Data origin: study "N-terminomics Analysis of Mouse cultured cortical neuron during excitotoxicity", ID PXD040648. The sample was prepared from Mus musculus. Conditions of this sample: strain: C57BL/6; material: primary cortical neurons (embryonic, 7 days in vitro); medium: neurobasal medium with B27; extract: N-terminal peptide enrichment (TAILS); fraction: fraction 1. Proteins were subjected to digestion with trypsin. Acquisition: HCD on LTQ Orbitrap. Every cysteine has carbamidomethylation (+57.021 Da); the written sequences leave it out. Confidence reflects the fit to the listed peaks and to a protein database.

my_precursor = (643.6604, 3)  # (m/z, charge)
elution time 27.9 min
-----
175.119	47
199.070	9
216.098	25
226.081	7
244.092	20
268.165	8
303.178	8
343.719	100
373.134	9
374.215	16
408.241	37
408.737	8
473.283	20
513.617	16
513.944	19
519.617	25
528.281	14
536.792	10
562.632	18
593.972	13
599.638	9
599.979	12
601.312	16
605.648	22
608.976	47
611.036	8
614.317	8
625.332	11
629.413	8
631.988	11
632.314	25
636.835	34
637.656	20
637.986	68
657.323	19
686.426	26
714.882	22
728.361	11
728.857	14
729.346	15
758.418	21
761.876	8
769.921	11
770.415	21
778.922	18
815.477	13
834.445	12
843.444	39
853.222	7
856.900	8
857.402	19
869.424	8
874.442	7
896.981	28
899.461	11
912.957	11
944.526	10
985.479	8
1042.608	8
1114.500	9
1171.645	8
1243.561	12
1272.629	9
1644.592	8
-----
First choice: NEEQK[+28.0313]AEQEEGK[+28.0313]VAQR
Confidence in the match: 0.90
Competing matches: none
Mods: dimethylation on K5 and dimethylation on K12
Theoretical neutral mass: 1927.9599 Da
Precursor mass error: -0.3 ppm
Matched intensity: 70%
Backbone bonds with an ion: 15 of 15
From protein: Pinin (Pnn, O35691)
Residues: 299-314
Observed mass: 1927.959 Da
Matched peaks: y1 at 175.12 | a2 at 216.10 | b2-H2O at 226.08 | b2 at 244.09 | y2 at 303.18 | y6^2+ at 343.72 | b3 at 373.13 | y3 at 374.22 | y7^2+ at 408.24 | y4 at 473.28 | y13^3+ at 519.62 | y9-NH3^2+ at 528.28 | y9^2+ at 536.79 | y14^3+ at 562.63 | y10^2+ at 601.31 | y15^3+ at 605.65 | y5 at 629.41 | y11^2+ at 636.84 | parent-H2O^3+ at 637.66 | parent-NH3^3+ at 637.99 | b5 at 657.32 | y6 at 686.43 | y12^2+ at 714.88 | b6 at 728.36 | b12^2+ at 728.86 | y13-H2O^2+ at 769.92 | y13-NH3^2+ at 770.42 | y13^2+ at 778.92 | y7 at 815.48 | y14-H2O^2+ at 834.45 | y14^2+ at 843.44 | b7 at 857.40 | b15-NH3^2+ at 869.42 | y15-NH3^2+ at 899.46 | y8 at 944.53 | b9 at 1114.50 | b10 at 1243.56 | y11 at 1272.63